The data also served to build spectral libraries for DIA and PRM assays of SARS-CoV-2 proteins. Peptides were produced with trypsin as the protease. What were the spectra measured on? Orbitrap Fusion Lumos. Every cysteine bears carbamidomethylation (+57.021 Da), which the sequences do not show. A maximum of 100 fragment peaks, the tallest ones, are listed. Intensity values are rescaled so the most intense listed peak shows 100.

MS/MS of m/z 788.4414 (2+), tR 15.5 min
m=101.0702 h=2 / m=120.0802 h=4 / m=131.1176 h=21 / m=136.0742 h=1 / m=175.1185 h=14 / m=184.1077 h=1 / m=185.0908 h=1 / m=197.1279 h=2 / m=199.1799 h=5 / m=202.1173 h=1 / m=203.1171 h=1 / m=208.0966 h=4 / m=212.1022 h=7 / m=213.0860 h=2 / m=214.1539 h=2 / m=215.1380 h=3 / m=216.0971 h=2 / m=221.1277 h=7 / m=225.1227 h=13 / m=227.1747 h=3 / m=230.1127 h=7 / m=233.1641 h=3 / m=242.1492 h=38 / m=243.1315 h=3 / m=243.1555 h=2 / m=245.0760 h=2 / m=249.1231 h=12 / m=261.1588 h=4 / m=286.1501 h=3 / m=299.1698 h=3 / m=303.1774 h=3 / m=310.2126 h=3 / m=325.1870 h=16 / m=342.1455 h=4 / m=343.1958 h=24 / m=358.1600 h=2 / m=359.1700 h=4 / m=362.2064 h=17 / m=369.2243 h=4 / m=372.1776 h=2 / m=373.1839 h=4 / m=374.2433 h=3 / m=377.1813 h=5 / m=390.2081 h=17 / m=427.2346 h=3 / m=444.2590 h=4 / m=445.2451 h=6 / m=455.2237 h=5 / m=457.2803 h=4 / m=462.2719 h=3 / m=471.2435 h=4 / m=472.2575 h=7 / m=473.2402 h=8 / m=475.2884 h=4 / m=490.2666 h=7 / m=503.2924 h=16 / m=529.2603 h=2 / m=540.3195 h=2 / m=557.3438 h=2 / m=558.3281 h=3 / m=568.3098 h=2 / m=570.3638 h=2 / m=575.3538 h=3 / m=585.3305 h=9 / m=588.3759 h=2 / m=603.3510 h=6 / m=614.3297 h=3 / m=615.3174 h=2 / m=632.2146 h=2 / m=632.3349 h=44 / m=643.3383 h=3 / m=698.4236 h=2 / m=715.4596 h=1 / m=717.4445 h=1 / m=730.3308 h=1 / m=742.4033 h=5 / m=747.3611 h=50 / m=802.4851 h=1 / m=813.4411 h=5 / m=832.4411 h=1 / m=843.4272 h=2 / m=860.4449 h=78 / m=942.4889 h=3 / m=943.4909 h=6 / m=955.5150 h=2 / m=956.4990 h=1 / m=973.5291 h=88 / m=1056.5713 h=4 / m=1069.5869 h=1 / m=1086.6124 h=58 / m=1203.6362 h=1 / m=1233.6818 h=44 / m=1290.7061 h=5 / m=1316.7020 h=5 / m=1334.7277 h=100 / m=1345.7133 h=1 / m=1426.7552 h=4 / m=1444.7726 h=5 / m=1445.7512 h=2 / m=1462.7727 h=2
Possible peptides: {"IQTFLLLDEISQR": "99%"}
Modified residues: none; Elemental formula: C71H118N18O22; Theoretical neutral mass: 1574.8668 Da; Mass error: +0.9 ppm; Intensity explained: 84%; Cleavages seen: 11 of 12; Order taken from the database: I1-Q2
Peak annotations:
101.0702  Q immonium
120.0802  F immonium
175.1185  y1
199.1799  LL-CO internal
202.1173  QT-CO internal
212.1022  QT-H2O internal
214.1539  a2
215.1380  EI-CO internal
216.0971  SQ internal
221.1277  TF-CO internal
225.1227  b2-NH3
227.1747  LL internal
230.1127  QT internal
233.1641  FL-CO internal
242.1492  b2
243.1315  EI internal
245.0760  DE internal
249.1231  TF internal
261.1588  FL internal
286.1501  y2-NH3
303.1774  y2
325.1870  b3-H2O
343.1958  b3
358.1600  LDE internal
359.1700  QTF-H2O internal
362.2064  TFL internal
373.1839  y3-NH3
374.2433  FLL internal
377.1813  QTF internal
390.2081  y3
462.2719  a4
471.2435  LLDE internal
472.2575  b4-H2O
473.2402  b4-NH3
475.2884  TFLL internal
490.2666  b4
503.2924  y4
575.3538  a5
603.3510  b5
614.3297  y5-H2O
632.3349  y5
698.4236  b6-H2O
730.3308  y6-NH3
747.3611  y6
860.4449  y7
955.5150  y8-H2O
956.4990  y8-NH3
973.5291  y8
1069.5869  y9-NH3
1086.6124  y9
1233.6818  y10
1334.7277  y11
1444.7726  y12-H2O
1445.7512  y12-NH3